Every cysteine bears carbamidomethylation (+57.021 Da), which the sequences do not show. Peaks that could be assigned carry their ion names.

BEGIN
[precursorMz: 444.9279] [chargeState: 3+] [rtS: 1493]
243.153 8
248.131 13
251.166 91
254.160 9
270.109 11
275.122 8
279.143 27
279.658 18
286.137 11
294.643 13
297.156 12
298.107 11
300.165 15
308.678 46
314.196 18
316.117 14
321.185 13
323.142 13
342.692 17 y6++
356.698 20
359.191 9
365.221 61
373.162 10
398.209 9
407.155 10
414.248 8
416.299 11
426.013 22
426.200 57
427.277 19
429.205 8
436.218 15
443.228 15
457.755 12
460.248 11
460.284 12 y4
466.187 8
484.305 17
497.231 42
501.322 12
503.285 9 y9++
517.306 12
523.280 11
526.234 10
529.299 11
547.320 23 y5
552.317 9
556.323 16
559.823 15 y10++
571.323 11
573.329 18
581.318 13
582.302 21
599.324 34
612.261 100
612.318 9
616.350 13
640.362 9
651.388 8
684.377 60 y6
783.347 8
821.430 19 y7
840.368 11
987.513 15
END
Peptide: TLLALHHSATLR
Est. probability: 85%
Modified residues: none
Molecular formula: C59H101N19O16
Theoretical neutral mass: 1331.7674 Da
Mass error: -4.1 ppm
Backbone bonds with an ion: 6 of 11
Peptide ends: one end was not made by the enzyme

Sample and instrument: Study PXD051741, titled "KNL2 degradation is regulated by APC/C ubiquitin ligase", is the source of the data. organism=Arabidopsis thaliana. The protease used was trypsin. Acquisition was done on maXis.